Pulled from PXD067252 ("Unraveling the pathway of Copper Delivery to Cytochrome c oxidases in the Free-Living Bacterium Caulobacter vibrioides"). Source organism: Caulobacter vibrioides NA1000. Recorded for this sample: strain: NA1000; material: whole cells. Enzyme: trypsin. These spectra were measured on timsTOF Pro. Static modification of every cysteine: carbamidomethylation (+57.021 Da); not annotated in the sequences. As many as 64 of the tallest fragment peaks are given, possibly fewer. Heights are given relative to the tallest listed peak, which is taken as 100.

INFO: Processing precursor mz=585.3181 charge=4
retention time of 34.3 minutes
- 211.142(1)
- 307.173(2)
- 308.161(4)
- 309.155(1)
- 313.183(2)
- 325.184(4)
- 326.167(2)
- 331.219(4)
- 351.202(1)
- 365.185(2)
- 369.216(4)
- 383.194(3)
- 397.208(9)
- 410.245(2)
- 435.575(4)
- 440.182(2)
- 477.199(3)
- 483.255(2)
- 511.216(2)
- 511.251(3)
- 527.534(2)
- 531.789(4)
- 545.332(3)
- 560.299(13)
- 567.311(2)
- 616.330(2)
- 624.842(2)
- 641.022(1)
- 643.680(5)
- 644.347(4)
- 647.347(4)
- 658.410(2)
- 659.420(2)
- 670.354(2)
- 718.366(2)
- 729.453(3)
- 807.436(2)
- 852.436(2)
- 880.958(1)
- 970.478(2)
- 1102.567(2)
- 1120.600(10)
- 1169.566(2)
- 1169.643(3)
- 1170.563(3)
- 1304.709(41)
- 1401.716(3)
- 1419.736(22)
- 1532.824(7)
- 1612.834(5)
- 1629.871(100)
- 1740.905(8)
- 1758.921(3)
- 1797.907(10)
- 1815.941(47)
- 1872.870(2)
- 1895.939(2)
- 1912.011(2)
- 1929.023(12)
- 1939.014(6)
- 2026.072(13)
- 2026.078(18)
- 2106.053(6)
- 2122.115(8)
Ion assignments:
331.219 → y2 +RR
852.436 → y6
531.789 → y8++ +PI
560.299 → y9++ +G
1304.709 → y11 +GK
435.575 → y11+++
1419.736 → y12 +D
1532.824 → y13 +I
1629.871 → y14 +P
1758.921 → y15 +E
1815.941 → y16 +G
1929.023 → y17 +L
643.680 → y17+++
2026.072 → y18 +P
313.183 → b3 +VVN
410.245 → b4 +P
1102.567 → y9-NH3
644.347 → y11-NH3++
1401.716 → y12-H2O
1612.834 → y14-NH3
1740.905 → y15-H2O
1797.907 → y16-H2O
1912.011 → y17-NH3
2122.115 → y19-H2O
880.958 → b17-NH3++
211.142 → internal PL
383.194 → internal PIDG
397.208 → internal PLGE
Hits: {"VVNPLGEPIDGKGPIQYTERR": "99%"}
Modified residues: none
Monoisotopic mass: 2337.2441 Da
Precursor error: -0.3 ppm
Share of listed intensity explained: 75%
Observed mass: 2337.243 Da
Order taken from the database: V1-N3, G11-K12, P14-I15, Q16-E19